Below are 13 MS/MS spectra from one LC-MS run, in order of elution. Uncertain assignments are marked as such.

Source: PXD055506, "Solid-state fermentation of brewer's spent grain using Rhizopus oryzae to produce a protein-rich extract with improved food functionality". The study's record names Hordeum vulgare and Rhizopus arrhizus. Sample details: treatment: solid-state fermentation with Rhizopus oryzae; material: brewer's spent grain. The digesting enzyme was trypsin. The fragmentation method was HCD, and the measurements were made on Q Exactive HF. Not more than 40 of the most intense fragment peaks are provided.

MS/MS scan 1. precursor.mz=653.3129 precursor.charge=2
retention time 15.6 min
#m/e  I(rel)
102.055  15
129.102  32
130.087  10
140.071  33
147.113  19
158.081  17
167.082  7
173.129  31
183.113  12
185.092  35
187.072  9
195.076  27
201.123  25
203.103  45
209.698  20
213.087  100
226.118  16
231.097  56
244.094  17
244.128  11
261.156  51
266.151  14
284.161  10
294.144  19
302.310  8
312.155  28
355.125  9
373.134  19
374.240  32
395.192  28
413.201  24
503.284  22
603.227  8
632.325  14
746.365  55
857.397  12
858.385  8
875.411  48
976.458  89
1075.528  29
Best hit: ETVTENQ(+0.98)ELNK
Match confidence: 90%
Not ruled out: ETVTEN(+0.98)QELNK 10%
The fragments leave the site open.
Matched intensity: 76%
Residues the ladder does not order: E1-T2
Annotation for the first candidate: 213.09 [b2-H2O], 976.46 [y8], 231.10 [b2], 746.37 [y6], 261.16 [y2], 875.41 [y7], 203.10 [a2], 374.24 [y3], 129.10 [y1-H2O], 173.13 [internal TV-CO], 1075.53 [y9], 312.16 [b3-H2O], 201.12 [internal TV], 413.20 [b4-H2O], 503.28 [y4], 147.11 [y1], 373.13 [internal ENQ(+0.98)], 244.09 [internal EN], 102.06 [a1], 632.33 [y5], 183.11 [internal TV-H2O], 857.40 [y7-H2O], 244.13 [y2-NH3], 130.09 [y1-NH3], 355.13 [internal ENQ(+0.98)-H2O], 858.39 [y7-NH3]

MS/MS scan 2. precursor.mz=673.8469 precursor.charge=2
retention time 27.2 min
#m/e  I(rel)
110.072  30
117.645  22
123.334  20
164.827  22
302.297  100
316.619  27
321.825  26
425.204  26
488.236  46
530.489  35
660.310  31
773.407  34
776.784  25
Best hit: ADSSLVLTAPDEK isolated at M+1
Match confidence: 85%
Not ruled out: -
Matched intensity: 25%
Residues the ladder does not order: A1-V6, T8-A9, P10-K13
Annotation: 488.24 [y4], 773.41 [y7], 660.31 [y6]

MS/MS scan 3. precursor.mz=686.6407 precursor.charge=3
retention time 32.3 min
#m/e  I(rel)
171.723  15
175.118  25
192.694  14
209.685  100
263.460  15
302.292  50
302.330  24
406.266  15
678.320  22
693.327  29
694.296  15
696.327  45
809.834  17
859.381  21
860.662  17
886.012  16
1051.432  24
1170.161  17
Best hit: SHAGLTEYFDDQNEQFR isolated at M+1
Match confidence: 90%
Not ruled out: -
Matched intensity: 34%
Residues the ladder does not order: S1-E7, D10-Q12, N13-F16
Annotation: 696.33 [b7], 693.33 [y5], 175.12 [y1], 1051.43 [y8], 678.32 [b7-H2O], 859.38 [b8]

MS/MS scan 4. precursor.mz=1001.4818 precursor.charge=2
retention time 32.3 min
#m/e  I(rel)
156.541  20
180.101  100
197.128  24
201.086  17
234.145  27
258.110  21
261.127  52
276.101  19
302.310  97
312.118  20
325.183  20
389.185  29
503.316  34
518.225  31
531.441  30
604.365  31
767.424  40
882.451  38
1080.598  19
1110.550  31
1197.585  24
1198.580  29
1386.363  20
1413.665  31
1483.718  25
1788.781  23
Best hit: LM(+15.99)QEASQSDIDYTGLVSK isolated at M+1
Match confidence: 99%
Not ruled out: -
Matched intensity: 55%
Residues the ladder does not order: L1-M2, A5-Q7, D9-I10, G14-V16, S17-K18
Annotation: 261.13 [b2], 767.42 [y7], 882.45 [y8], 503.32 [y5], 604.37 [y6], 1110.55 [y10], 518.23 [b4], 1198.58 [y11 13C], 389.19 [b3], 234.15 [y2], 1483.72 [y14], 197.13 [b2-CH4SO], 1197.59 [y11], 325.18 [b3-CH4SO], 276.10 [internal M(+15.99)Q], 201.09 [internal EA]

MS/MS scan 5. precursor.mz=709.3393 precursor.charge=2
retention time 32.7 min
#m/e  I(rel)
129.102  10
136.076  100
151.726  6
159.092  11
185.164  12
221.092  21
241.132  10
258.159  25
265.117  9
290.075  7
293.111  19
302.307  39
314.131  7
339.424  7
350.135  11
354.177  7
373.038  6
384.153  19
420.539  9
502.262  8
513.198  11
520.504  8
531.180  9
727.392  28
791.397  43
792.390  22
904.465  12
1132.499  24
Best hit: YGYEIPTDM(+15.99)LAK isolated at M+1
Match confidence: 70%
Not ruled out: -
Annotation: 136.08 [immonium Y], 791.40 [y7], 221.09 [b2], 293.11 [internal YE], 384.15 [b3], 513.20 [b4], 350.14 [internal GYE], 129.10 [y1-H2O], 265.12 [internal YE-CO]

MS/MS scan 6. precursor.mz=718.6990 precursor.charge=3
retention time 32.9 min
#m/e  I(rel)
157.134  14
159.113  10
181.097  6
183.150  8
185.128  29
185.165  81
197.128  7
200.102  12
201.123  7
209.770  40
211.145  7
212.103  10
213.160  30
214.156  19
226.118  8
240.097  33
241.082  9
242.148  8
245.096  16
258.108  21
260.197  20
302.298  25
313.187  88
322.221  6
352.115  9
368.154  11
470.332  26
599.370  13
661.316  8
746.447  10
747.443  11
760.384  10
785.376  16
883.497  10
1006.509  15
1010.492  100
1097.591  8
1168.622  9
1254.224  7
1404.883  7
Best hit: IVEQQEEEADVHFEPIIK isolated at M+1
Match confidence: 90%
Not ruled out: -
Matched intensity: 26%
Residues the ladder does not order: I1-V2, E3-E8, D10-V11, P15-I16, I17-K18
Annotation: 185.17 [a2], 213.16 [b2], 470.33 [y4], 260.20 [y2], 599.37 [y5], 883.50 [y7], 746.45 [y6], 1168.62 [y10], 1097.59 [y9]

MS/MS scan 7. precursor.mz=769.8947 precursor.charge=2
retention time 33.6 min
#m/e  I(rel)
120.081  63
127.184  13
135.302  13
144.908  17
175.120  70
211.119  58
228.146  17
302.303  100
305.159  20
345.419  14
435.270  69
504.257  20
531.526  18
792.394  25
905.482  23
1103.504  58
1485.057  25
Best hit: ARFEELNQDLFR isolated at M+1
Match confidence: 99%
Not ruled out: -
Matched intensity: 68%
Residues the ladder does not order: A1-R2, F3-E4, N7-D9, L10-F11
Annotation: 175.12 [y1], 435.27 [y3], 120.08 [immonium F], 211.12 [b2-NH3], 1103.50 [b9], 792.39 [y6], 905.48 [y7], 305.16 [y2-NH3], 504.26 [b4], 228.15 [b2]

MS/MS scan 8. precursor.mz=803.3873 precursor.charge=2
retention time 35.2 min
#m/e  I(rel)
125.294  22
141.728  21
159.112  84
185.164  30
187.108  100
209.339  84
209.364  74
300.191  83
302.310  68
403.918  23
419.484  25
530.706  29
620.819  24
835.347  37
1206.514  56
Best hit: SVLVEEIEDEGETR isolated at M+1
Match confidence: 90%
Not ruled out: -
Matched intensity: 47%
Residues the ladder does not order: S1-V2, E5-I7, E8-R14
Annotation: 187.11 [b2], 159.11 [a2], 300.19 [b3], 1206.51 [y10], 835.35 [y7]

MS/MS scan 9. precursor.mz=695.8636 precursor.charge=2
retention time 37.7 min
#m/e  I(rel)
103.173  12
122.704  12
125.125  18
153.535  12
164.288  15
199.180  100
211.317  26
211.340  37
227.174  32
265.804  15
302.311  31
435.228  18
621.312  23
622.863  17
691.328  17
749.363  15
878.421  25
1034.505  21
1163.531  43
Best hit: LIEGVEQWPYR isolated at M+1
Match confidence: 99%
Not ruled out: -
Matched intensity: 56%
Residues the ladder does not order: G4-V5, P9-R11
Annotation: 199.18 [a2], 1163.53 [y9], 227.17 [b2], 878.42 [y6], 621.31 [y4], 1034.51 [y8], 435.23 [y3], 749.36 [y5]

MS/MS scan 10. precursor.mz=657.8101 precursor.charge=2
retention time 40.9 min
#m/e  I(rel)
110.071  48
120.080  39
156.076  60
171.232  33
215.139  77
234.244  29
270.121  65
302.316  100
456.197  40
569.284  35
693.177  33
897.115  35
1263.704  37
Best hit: EIAM(+15.99)DGLLWGGH
Match confidence: 85%
Not ruled out: -
Matched intensity: 51%
Residues the ladder does not order: E1-L7
Annotation: 215.14 [a2], 270.12 [y3], 156.08 [y1], 110.07 [immonium H], 456.20 [y4], 569.28 [y5]

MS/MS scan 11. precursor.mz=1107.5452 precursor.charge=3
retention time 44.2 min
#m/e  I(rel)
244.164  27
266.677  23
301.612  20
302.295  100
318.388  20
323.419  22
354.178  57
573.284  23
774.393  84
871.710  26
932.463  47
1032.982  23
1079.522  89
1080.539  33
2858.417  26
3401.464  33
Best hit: ASEIATPQQPSGASGNLFQDQIFGTPSGTSTPK isolated at M+1
Match confidence: 60%
Not ruled out: -
Annotation: 1079.52 [y11], 774.39 [y8], 354.18 [internal PQQ], 932.46 [y10], 244.16 [y2], 573.28 [b6], 1032.98 [y20-NH3^2]

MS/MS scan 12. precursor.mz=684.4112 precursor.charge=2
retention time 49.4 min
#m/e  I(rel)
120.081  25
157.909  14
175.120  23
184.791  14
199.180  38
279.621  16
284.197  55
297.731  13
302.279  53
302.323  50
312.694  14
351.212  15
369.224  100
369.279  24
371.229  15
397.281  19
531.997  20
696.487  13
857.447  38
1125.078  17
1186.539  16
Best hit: LIGLLPIYDPPR isolated at M+1
Match confidence: 85%
Not ruled out: -
Matched intensity: 49%
Residues the ladder does not order: L1-G3, P6-D9
Annotation: 369.22 [y3], 284.20 [b3], 199.18 [a2], 857.45 [y7], 175.12 [y1], 397.28 [b4], 351.21 [y3-H2O]

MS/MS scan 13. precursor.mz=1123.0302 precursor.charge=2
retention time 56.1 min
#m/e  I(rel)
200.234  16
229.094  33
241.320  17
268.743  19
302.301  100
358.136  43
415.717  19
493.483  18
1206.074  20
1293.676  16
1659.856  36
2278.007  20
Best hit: NNEYPTSVM(+15.99)DTDFLALLER isolated at M+1
Match confidence: 60%
Not ruled out: -
Annotation: 358.14 [b3], 1659.86 [y15-CH4SO], 229.09 [b2]